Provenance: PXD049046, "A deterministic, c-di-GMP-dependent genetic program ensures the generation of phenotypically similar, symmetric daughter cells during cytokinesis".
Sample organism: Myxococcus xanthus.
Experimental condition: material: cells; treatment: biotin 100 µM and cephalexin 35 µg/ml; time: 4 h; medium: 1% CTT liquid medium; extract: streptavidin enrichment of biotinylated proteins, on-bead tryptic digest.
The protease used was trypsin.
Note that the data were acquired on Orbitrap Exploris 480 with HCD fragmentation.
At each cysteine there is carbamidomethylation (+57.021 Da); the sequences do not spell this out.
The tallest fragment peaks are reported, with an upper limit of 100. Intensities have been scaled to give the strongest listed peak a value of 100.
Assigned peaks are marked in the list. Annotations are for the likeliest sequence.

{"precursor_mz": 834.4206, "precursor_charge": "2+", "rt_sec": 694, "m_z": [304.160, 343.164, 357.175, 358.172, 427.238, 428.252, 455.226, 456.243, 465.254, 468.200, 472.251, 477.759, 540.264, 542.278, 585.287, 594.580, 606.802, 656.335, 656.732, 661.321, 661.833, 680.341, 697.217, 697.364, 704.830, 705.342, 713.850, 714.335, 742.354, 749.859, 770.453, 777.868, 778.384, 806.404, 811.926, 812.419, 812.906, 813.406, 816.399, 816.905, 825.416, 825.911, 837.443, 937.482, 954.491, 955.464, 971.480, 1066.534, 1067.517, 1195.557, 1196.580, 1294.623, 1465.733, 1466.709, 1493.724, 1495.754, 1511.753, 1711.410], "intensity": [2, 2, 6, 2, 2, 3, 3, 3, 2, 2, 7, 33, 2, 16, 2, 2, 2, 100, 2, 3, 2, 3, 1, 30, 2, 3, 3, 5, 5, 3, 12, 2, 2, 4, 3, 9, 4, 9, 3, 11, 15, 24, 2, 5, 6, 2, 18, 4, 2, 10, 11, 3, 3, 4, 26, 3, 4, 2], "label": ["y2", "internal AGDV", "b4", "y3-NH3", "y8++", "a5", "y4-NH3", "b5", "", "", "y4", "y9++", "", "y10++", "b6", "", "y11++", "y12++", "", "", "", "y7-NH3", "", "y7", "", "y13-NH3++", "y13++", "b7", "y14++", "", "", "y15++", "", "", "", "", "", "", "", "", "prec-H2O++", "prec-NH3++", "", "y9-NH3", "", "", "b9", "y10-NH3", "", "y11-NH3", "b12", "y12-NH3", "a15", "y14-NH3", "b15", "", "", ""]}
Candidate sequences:
1) LAGDVEETRPGAPAER [99%]
Mods: none
Molecular formula: C69H114N22O26
Matched intensity: 78%
Backbone bonds with an ion: 12 of 15
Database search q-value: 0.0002
From protein: Small ribosomal subunit protein bS6 (rpsF, A0AAE6G2Z7)
Location: 119-134
Species: Myxococcus xanthus
Observed mass: 1666.827 Da
Stretches of unproven order: P10-A12, P13-A14